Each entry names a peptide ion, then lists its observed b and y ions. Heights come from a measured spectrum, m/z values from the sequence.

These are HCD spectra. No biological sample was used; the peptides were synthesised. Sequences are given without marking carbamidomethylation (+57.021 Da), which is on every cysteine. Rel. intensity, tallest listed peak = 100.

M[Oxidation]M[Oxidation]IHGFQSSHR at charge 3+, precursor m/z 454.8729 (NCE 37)
156.593 : 8 = y2 2+
175.119 : 58 = y1
200.109 : 7 = y3 2+
243.625 : 6 = y4 2+
273.114 : 7 = b4 2+
295.078 : 10 = b2
301.625 : 3 = b5 2+
307.654 : 1 = y5 2+
312.178 : 24 = y2
381.188 : 3 = y6 2+
399.210 : 40 = y3
408.162 : 4 = b3
409.699 : 4 = y7 2+
478.228 : 34 = y8 2+
486.242 : 100 = y4
534.770 : 3 = y9 2+
545.221 : 3 = b4
602.242 : 6 = b5
608.288 : 2 = y10 2+
614.300 : 36 = y5
749.311 : 2 = b6
761.369 : 13 = y6
818.390 : 40 = y7
955.449 : 4 = y8

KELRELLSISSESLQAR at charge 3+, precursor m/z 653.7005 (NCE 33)
175.119 : 32 = y1
246.156 : 20 = y2
258.145 : 2 = b2
328.690 : 5 = b5 2+
371.229 : 19 = b3
374.215 : 26 = y3
385.232 : 15 = b6 2+
395.706 : 2 = y7 2+
441.774 : 22 = b7 2+
485.290 : 45 = b8 2+
487.299 : 21 = y4
527.330 : 3 = b4
541.832 : 16 = b9 2+
574.331 : 70 = y5
585.348 : 10 = b10 2+
628.864 : 2 = b11 2+
656.373 : 3 = b5
693.385 : 2 = b12 2+
703.373 : 36 = y6
769.457 : 10 = b6
790.405 : 57 = y7
794.936 : 2 = y14 2+
851.478 : 8 = y15 2+
857.473 : 2 = b15 2+
877.437 : 100 = y8
882.541 : 13 = b7
916.000 : 10 = y16 2+
969.573 : 25 = b8
990.521 : 9 = y9
1077.553 : 12 = y10
1082.657 : 7 = b9
1169.689 : 1 = b10

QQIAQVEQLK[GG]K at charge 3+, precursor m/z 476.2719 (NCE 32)
147.113 : 21 = y1
251.671 : 1 = y3 2+
257.124 : 36 = b2
315.700 : 2 = y4 2+
370.208 : 34 = b3
380.222 : 2 = y5 2+
389.251 : 100 = y2
429.756 : 4 = y6 2+
441.246 : 54 = b4
493.785 : 2 = y7 2+
502.335 : 74 = y3
529.304 : 5 = y8 2+
569.304 : 66 = b5
585.846 : 2 = y9 2+
630.393 : 58 = y4
668.373 : 19 = b6
759.436 : 65 = y5
797.415 : 3 = b7
858.504 : 30 = y6
925.474 : 1 = b8
986.563 : 2 = y7
1057.600 : 3 = y8

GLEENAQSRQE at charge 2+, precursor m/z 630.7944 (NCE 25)
148.060 : 50 = y1
171.113 : 50 = b2
519.252 : 100 = y4
614.278 : 50 = b6
647.311 : 100 = y5
718.348 : 100 = y6
832.391 : 50 = y7
985.470 : 50 = b9

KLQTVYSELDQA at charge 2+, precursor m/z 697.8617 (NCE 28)
218.114 : 39 = y2
242.186 : 8 = b2
333.140 : 27 = y3
370.245 : 22 = b3
446.225 : 8 = y4
471.293 : 12 = b4
475.253 : 6 = b8 2+
570.361 : 64 = b5
589.309 : 10 = b10 2+
662.299 : 5 = y6
733.424 : 50 = b6
820.456 : 22 = b7
825.362 : 11 = y7
949.499 : 100 = b8
1025.479 : 5 = y9
1062.583 : 64 = b9
1177.610 : 67 = b10

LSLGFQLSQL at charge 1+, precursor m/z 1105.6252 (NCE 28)
201.123 : 5 = b2
260.160 : 11 = y2
314.207 : 3 = b3
347.193 : 14 = y3
371.229 : 10 = b4
460.277 : 12 = y4
518.297 : 23 = b5
588.335 : 33 = y5
646.356 : 100 = b6
735.404 : 8 = y6
759.440 : 62 = b7
792.425 : 9 = y7
846.472 : 27 = b8
905.509 : 22 = y8
974.531 : 28 = b9
992.541 : 5 = y9

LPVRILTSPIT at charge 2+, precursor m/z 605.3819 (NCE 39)
120.066 : 42 = y1
211.144 : 82 = b2
233.150 : 12 = y2
290.202 : 12 = b5 2+
310.213 : 5 = b3
330.202 : 37 = y3
346.745 : 13 = b6 2+
397.268 : 7 = b7 2+
417.234 : 5 = y4
440.784 : 6 = b8 2+
466.314 : 38 = b4
489.311 : 2 = b9 2+
579.398 : 25 = b5
692.482 : 21 = b6
793.529 : 18 = b7
880.561 : 100 = b8
900.551 : 2 = y8
977.614 : 4 = b9
999.620 : 4 = y9
1090.698 : 4 = b10
1096.672 : 6 = y10

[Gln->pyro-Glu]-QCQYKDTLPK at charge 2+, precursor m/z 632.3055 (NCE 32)
147.113 : 15 = y1
244.166 : 100 = y2
272.070 : 9 = b2
357.250 : 3 = y3
400.129 : 27 = b3
454.184 : 1 = b7 2+
458.297 : 2 = y4
563.192 : 10 = b4
573.324 : 5 = y5
701.419 : 5 = y6
806.314 : 15 = b6
864.483 : 4 = y7
907.361 : 12 = b7
1020.445 : 11 = b8

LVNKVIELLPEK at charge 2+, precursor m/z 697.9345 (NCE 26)
147.113 : 25 = y1
213.160 : 15 = b2
327.203 : 15 = b3
373.208 : 100 = y3
455.298 : 18 = b4
486.292 : 15 = y4
554.366 : 25 = b5
591.858 : 50 = y10 2+
641.392 : 5 = y11 2+
667.450 : 8 = b6
728.419 : 20 = y6
796.493 : 8 = b7
841.503 : 50 = y7
909.577 : 15 = b8
940.571 : 45 = y8
1022.661 : 40 = b9
1068.666 : 5 = y9
1182.709 : 18 = y10

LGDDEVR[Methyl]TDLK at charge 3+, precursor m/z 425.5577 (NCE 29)
147.113 : 27 = y1
171.113 : 9 = b2
260.197 : 69 = y2
286.140 : 2 = b3
373.232 : 3 = y6 2+
437.753 : 7 = y7 2+
476.271 : 2 = y4
495.267 : 15 = y8 2+
508.238 : 2 = b9 2+
552.780 : 17 = y9 2+
581.291 : 100 = y10 2+
646.388 : 5 = y5
745.457 : 5 = y6
874.499 : 2 = y7
989.526 : 3 = y8
1015.469 : 14 = b9

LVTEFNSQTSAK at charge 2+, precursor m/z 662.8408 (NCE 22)
147.113 : 5 = y1
213.160 : 82 = b2
218.150 : 4 = y2
305.182 : 9 = y3
314.207 : 19 = b3
406.230 : 10 = y4
441.719 : 3 = y8 2+
443.250 : 14 = b4
506.241 : 2 = y9 2+
534.288 : 5 = y5
556.765 : 96 = y10 2+
590.318 : 8 = b5
606.299 : 10 = y11 2+
621.320 : 16 = y6
704.361 : 4 = b6
735.363 : 31 = y7
882.432 : 48 = y8
919.452 : 2 = b8
1011.474 : 22 = y9
1020.500 : 2 = b9
1112.522 : 100 = y10
1211.590 : 2 = y11

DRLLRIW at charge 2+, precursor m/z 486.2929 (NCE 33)
205.097 : 14 = y1
272.135 : 5 = b2
318.181 : 5 = y2
327.706 : 23 = b5 2+
384.248 : 5 = b6 2+
385.219 : 4 = b3
428.779 : 100 = y6 2+
474.282 : 7 = y3
498.303 : 6 = b4
587.366 : 16 = y4
700.450 : 29 = y5